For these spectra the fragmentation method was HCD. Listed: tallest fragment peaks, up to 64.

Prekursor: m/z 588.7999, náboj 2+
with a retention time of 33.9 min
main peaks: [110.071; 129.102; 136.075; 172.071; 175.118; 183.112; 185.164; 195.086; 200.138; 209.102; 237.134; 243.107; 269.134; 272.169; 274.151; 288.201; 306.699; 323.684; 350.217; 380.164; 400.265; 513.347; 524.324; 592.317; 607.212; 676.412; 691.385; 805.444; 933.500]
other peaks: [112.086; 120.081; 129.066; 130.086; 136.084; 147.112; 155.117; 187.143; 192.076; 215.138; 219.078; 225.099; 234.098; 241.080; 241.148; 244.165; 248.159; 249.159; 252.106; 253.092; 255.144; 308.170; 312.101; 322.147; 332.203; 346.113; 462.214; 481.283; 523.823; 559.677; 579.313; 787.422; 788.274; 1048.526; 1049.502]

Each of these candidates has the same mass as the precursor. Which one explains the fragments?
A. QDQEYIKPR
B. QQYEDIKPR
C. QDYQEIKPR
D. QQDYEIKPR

Select A (QDQEYIKPR).

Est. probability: 0.99
Annotated peaks:
m/z 112.086: Imm-R-NH3
m/z 136.075: Imm-Y
m/z 175.118: y1
m/z 255.144: y2-NH3
m/z 272.169: y2
m/z 400.265: y3
m/z 513.347: y4
m/z 676.412: y5
m/z 805.444: y6
m/z 933.500: y7
m/z 1048.526: y8